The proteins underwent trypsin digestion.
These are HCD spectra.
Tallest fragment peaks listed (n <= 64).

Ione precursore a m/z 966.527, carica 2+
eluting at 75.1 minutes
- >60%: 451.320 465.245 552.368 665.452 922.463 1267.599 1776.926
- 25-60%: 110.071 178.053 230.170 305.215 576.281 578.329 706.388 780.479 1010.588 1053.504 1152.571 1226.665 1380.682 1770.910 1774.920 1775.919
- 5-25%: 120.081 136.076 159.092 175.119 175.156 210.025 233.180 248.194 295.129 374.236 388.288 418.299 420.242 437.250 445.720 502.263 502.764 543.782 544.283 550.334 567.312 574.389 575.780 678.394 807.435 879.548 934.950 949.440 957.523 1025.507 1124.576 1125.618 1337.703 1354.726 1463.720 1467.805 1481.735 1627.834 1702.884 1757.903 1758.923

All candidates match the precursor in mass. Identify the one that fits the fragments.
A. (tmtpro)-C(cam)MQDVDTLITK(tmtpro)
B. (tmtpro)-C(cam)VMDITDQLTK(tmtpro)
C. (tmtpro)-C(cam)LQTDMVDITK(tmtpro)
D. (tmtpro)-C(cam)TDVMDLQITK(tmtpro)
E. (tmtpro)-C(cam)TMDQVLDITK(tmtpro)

The answer is C.

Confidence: 99%
Peak identities: 451.320 [y1], 552.368 [y2], 665.452 [y3], 780.479 [y4], 879.548 [y5], 1010.588 [y6], 1125.618 [y7], 1226.665 [y8], 1354.726 [y9], 1467.805 [y10], 465.245 [b1], 578.329 [b2], 706.388 [b3], 807.435 [b4], 922.463 [b5], 1053.504 [b6], 1152.571 [b7], 1267.599 [b8], 1380.682 [b9], 1481.735 [b10], 1337.703 [y9-NH3], 1463.720 [b10-H2O], 437.250 [a1], 550.334 [a2], 678.394 [a3], 1025.507 [a6], 1124.576 [a7], 957.523 [parent-H2O 2+], 305.215 [intact tag]